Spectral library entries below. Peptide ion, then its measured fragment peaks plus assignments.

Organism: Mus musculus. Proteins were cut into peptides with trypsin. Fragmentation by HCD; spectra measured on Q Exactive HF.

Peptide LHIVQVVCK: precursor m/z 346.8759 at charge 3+
BEGIN PEAKS
• 101.071 (0.18) (imm(Q))
• 110.072 (0.09) (imm(H))
• 120.081 (0.10)
• 129.102 (1.00) (y1-H2O)
• 130.086 (0.22) (y1-NH3)
• 136.076 (0.06)
• 143.118 (0.06)
• 147.113 (0.43) (y1)
• 157.097 (0.12)
• 166.061 (0.05)
• 171.150 (0.05)
• 183.112 (0.09)
• 187.144 (0.75)
• 215.139 (0.11)
• 216.414 (0.18)
• 216.439 (0.19)
• 218.158 (0.24)
• 232.112 (0.06) (y2-H2O)
• 234.122 (0.07)
• 250.122 (0.53) (y2)
• 251.150 (0.55) (b2)
• 253.094 (0.06)
• 260.197 (0.10)
• 301.322 (0.09)
• 335.685 (0.08)
• 349.190 (0.27) (y3)
• 361.198 (0.06)
• 364.234 (0.49) (b3)
• 366.178 (0.06)
• 392.231 (0.09)
• 440.261 (0.12)
• 448.259 (0.10) (y4)
• 463.304 (0.16) (b4)
• 480.328 (0.07)
• 542.274 (0.13)
• 559.289 (0.08) (y5-NH3)
• 591.362 (0.06) (b5)
• 653.342 (0.07)
• 670.367 (0.71)
• 783.452 (0.06)
END PEAKS
Estimated confidence: 99%

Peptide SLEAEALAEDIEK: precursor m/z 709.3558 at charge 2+
BEGIN PEAKS
• 102.055 (0.10) (imm(E))
• 110.072 (0.09)
• 120.081 (0.09)
• 129.102 (0.26) (y1-H2O)
• 130.086 (0.09) (y1-NH3)
• 136.076 (0.06)
• 147.113 (0.25) (y1)
• 159.091 (0.08)
• 173.093 (0.07) (int EA-CO)
• 173.128 (1.00) (a2)
• 183.077 (0.07) (int EA-H2O)
• 200.139 (0.08)
• 201.088 (0.17) (int EA)
• 201.123 (0.61) (b2)
• 258.145 (0.08) (y2-H2O)
• 261.155 (0.14)
• 276.156 (0.09) (y2)
• 301.308 (0.08)
• 312.118 (0.09)
• 314.170 (0.06) (int LEA)
• 316.115 (0.07) (int AED)
• 330.166 (0.24) (b3)
• 383.154 (0.06)
• 389.237 (0.10) (y3)
• 401.208 (0.10)
• 429.197 (0.06) (int LAED)
• 504.270 (0.14) (y4)
• 633.308 (0.14) (y5)
• 700.310 (0.07)
• 700.857 (0.06)
• 704.345 (0.40) (y6)
• 764.371 (0.07)
• 817.428 (0.25) (y7)
• 888.467 (0.33) (y8)
• 897.478 (0.17)
• 1017.508 (0.22) (y9)
• 1088.545 (0.26) (y10)
• 1157.561 (0.10)
• 1217.587 (0.18) (y11)
• 1272.587 (0.06)
END PEAKS
Estimated confidence: 99%

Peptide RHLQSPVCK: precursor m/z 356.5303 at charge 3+
BEGIN PEAKS
• 101.072 (0.12) (imm(Q))
• 110.071 (0.08) (imm(H))
• 112.087 (0.08) (imm(R-NH3))
• 129.103 (0.23) (y1-H2O)
• 130.087 (0.13) (y1-NH3)
• 133.590 (0.06)
• 134.994 (0.09)
• 139.097 (0.07)
• 147.113 (0.18) (y1)
• 147.588 (0.09) (b2 2+)
• 183.736 (0.06)
• 185.093 (0.06)
• 197.129 (0.07)
• 210.940 (0.10)
• 212.644 (0.08)
• 216.258 (1.00)
• 216.285 (0.45)
• 223.626 (0.09) (y4 2+)
• 228.950 (0.14)
• 232.112 (0.06) (y2-H2O)
• 250.123 (0.18) (y2)
• 254.160 (0.08)
• 267.999 (0.08)
• 268.159 (0.12) (b4 2+)
• 285.011 (0.19)
• 286.010 (0.53)
• 287.007 (0.22)
• 294.167 (0.37) (b2)
• 301.331 (0.46)
• 302.671 (0.09) (b5-H2O 2+)
• 311.674 (0.12) (b5 2+)
• 359.029 (0.36)
• 407.253 (0.14) (b3)
• 446.244 (0.18) (y4)
• 533.275 (0.11) (y5)
• 644.306 (0.08) (y6-NH3)
• 815.606 (0.06)
END PEAKS
Estimated confidence: 99%

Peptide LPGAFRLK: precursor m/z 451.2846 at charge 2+
BEGIN PEAKS
• 101.071 (0.11)
• 104.053 (0.22)
• 110.072 (0.11)
• 120.081 (0.18) (imm(F))
• 129.102 (0.43) (y1-H2O)
• 130.086 (0.16) (y1-NH3)
• 136.076 (0.18)
• 141.102 (0.07)
• 147.113 (0.22) (y1)
• 155.081 (0.07)
• 157.097 (0.08)
• 169.097 (0.11)
• 173.128 (0.07)
• 183.149 (0.08) (a2)
• 185.165 (0.06)
• 187.144 (1.00)
• 200.139 (0.06)
• 215.139 (0.28)
• 216.968 (0.12)
• 227.102 (0.06)
• 234.145 (0.06)
• 260.197 (0.06) (y2)
• 282.181 (0.11)
• 308.204 (0.09)
• 330.695 (0.09)
• 333.213 (0.06)
• 353.215 (0.06)
• 394.742 (0.98) (y7 2+)
• 453.292 (0.07)
• 469.224 (0.06)
• 563.361 (0.07) (y4)
• 614.391 (0.08)
• 615.336 (0.23)
• 634.403 (0.11) (y5)
• 660.384 (0.06)
• 685.427 (0.09)
• 686.427 (0.34)
• 691.425 (0.59) (y6)
• 746.376 (0.12)
• 788.474 (0.23) (y7)
END PEAKS
Estimated confidence: 99%